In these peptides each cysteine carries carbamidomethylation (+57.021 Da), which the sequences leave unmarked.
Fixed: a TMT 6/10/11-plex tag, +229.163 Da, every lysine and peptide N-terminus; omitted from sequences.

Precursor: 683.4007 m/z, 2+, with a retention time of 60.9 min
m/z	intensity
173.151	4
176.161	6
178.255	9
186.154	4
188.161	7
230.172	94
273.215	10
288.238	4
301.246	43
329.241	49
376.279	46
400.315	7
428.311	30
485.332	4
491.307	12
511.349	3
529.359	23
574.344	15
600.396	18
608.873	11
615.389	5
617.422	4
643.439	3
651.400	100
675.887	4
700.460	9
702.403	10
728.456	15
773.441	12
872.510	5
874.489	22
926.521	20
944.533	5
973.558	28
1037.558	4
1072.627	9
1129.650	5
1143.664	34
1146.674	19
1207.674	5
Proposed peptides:
1) VVTAQM(ox)DK | confident
Monoisotopic mass: 1364.7739 Da | Precursor error: +9.4 ppm | Matched intensity: 78% | Bond coverage: 7 of 7 | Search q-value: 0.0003 | Observed mass: 1364.787 Da | Peptide ends: one end was not made by the enzyme | Order taken from the database: none
Identified fragments:
mz,ion
230.172,intact tag
301.246,a1
329.241,b1
376.279,y1
400.315,a2
428.311,b2
491.307,y2
511.349,b3-H2O
529.359,b3
574.344,y3-CH4SO
600.396,b4
651.400,precursor-CH4SO++
700.460,a5
702.403,y4-CH4SO
728.456,b5
773.441,y5-CH4SO
874.489,y6-CH4SO
926.521,b7-CH4SO
973.558,y7-CH4SO
1037.558,y7

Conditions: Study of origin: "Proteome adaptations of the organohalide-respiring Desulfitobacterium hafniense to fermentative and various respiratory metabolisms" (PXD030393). The sample originates from Desulfitobacterium hafniense DCB-2. The sample: strain: DCB-2; material: cells; extract: OFF-Gel peptide fraction; fraction: 05. The digestion used trypsin. Data were collected with HCD fragmentation on Orbitrap Fusion Lumos.